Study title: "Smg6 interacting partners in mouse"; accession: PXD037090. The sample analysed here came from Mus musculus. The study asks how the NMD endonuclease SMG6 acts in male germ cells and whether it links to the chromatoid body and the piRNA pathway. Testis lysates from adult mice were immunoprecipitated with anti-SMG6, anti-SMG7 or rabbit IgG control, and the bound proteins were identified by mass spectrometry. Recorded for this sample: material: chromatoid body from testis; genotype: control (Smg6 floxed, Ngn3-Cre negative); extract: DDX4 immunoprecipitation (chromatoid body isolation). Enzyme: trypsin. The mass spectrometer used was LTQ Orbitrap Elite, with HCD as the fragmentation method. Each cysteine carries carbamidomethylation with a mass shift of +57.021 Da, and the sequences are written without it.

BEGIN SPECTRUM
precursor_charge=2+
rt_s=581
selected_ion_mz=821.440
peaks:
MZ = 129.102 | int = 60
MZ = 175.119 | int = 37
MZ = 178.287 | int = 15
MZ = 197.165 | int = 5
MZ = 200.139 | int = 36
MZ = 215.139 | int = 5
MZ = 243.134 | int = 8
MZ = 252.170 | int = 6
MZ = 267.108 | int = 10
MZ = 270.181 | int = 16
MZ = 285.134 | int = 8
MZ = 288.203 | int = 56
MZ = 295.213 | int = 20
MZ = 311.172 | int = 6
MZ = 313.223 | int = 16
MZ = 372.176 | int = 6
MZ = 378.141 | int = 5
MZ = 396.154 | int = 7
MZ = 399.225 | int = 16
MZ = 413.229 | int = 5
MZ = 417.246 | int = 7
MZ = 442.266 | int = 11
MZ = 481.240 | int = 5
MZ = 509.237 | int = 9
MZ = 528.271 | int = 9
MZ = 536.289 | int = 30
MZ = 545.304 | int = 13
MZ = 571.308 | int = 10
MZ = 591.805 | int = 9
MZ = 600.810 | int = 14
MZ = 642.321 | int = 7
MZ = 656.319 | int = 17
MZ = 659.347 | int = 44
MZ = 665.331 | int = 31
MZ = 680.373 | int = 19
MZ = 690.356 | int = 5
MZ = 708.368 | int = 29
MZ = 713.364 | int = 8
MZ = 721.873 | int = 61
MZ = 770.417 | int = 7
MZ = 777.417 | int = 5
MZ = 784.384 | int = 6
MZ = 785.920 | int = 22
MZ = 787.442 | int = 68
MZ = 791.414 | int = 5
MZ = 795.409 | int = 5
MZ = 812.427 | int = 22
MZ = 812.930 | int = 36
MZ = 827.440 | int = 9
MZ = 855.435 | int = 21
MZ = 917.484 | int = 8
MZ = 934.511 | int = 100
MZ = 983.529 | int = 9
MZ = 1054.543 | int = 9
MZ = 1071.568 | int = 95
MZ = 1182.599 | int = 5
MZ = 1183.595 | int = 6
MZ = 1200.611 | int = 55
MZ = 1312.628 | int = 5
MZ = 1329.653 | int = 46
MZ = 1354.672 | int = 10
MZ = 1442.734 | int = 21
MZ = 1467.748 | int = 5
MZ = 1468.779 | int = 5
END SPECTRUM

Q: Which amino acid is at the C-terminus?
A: Residue: arginine (R).

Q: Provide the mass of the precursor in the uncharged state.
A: First m/z − 1.00728, then × 2: 1640.865 Da.

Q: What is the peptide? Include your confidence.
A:
- AKLEEHFKNQELR | 99%

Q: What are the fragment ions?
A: 175.119 = y1, 288.203 = y2, 417.246 = y3, 545.304 = y4, 659.347 = y5, 787.442 = y6, 934.511 = y7, 1071.568 = y8, 536.289 = y8++, 1200.611 = y9, 600.810 = y9++, 1329.653 = y10, 665.331 = y10++, 1442.734 = y11, 721.873 = y11++, 785.920 = y12++, 200.139 = b2, 313.223 = b3, 442.266 = b4, 571.308 = b5, 708.368 = b6, 855.435 = b7, 983.529 = b8, 1354.672 = b11, 1467.748 = b12, 642.321 = y5-NH3, 770.417 = y6-NH3, 917.484 = y7-NH3, 1054.543 = y8-NH3, 1182.599 = y9-H2O, 1183.595 = y9-NH3, 591.805 = y9-H2O++, 1312.628 = y10-NH3, 656.319 = y10-H2O++, 713.364 = y11-NH3++, 295.213 = b3-H2O, 690.356 = b6-H2O, 680.373 = a6, 827.440 = a7, 812.427 = p-H2O++, 812.930 = p-NH3++, 215.139 = int(LE-CO), 243.134 = int(LE), 267.108 = int(EH), 285.134 = int(HF), 372.176 = int(LEE), 378.141 = int(EEH-H2O), 396.154 = int(EEH), 413.229 = int(HFK), 509.237 = int(LEEH)

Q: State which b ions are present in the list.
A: b2, b3, b4, b5, b6, b7, b8, b11 and b12.